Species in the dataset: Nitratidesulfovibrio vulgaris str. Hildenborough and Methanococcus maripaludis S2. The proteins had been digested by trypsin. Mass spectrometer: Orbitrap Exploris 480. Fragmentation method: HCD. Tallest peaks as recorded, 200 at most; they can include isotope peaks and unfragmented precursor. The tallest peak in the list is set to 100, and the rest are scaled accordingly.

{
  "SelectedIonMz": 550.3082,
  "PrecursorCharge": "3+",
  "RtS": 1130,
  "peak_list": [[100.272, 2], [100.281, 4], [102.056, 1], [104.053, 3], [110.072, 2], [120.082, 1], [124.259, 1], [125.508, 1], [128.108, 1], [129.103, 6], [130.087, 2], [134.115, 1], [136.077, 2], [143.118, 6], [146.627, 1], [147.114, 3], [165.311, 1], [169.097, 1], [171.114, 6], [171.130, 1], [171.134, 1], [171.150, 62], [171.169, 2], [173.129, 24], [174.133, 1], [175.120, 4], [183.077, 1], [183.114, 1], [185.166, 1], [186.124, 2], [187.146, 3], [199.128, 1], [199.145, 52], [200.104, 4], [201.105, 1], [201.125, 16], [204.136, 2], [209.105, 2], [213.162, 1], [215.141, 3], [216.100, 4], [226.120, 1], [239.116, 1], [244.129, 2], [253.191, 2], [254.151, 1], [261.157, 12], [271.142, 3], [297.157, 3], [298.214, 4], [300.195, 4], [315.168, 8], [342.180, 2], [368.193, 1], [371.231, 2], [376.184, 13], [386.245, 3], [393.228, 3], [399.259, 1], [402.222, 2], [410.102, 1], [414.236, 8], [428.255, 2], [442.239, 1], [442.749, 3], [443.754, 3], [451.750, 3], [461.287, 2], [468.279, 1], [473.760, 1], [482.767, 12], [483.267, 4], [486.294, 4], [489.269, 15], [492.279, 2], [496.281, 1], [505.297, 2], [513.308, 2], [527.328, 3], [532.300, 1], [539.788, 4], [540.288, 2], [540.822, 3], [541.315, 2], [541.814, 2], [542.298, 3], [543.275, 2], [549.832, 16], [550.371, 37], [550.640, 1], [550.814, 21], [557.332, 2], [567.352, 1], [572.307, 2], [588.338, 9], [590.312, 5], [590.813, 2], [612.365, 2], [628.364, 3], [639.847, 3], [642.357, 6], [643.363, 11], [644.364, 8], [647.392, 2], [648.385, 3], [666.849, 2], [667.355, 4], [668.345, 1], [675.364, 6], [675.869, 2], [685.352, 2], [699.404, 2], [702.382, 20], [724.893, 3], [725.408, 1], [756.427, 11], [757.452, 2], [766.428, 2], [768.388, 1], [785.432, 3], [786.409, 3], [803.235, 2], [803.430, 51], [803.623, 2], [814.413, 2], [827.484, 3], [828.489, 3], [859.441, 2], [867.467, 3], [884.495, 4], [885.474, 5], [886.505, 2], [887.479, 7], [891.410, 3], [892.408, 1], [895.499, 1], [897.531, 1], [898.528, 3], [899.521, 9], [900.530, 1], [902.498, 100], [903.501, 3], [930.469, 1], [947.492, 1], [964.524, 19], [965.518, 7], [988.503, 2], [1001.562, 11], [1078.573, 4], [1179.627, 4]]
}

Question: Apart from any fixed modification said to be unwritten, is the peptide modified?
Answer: Negative.

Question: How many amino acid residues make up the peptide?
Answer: 15 residues in total.

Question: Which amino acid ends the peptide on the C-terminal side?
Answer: Arginine (R)

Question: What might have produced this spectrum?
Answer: SIVAVTNPTVNSYKR [very high, 99%]

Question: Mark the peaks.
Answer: immonium Y at 136.077; a(2) at 173.129; a(2) iso1 at 174.133; y(1) at 175.120; b(2)-H2O at 183.114; b(2) at 201.125; b(3) at 300.195; b(4) at 371.231; y(8)-H2O²⁺ at 473.760; y(8)²⁺ at 482.767; y(8)²⁺ iso1 at 483.267; y(9)²⁺ at 539.788; y(9)²⁺ iso1 at 540.288; y(10)²⁺ at 590.312; y(10)²⁺ iso1 at 590.813; y(11)²⁺ at 639.847; y(12)-NH3²⁺ at 666.849; y(5) at 667.355; y(12)²⁺ at 675.364; y(12)²⁺ iso1 at 675.869; y(13)²⁺ at 724.893; y(6) at 766.428; y(7) at 867.467; y(8)-NH3 at 947.492; y(8) at 964.524; y(9) at 1078.573; y(10) at 1179.627
Further peaks fit a co-eluting peptide: VVVTNVIDNK (2+, m/z 550.82): y(1) at 147.114; b(2) at 199.145; y(2) at 261.157; b(3) at 298.214; y(3) at 376.184; b(4) at 399.259; y(4) at 489.269; b(5) at 513.308; y(5) at 588.338; y(6) at 702.382; y(7) at 803.430; y(8) at 902.498; y(9) at 1001.562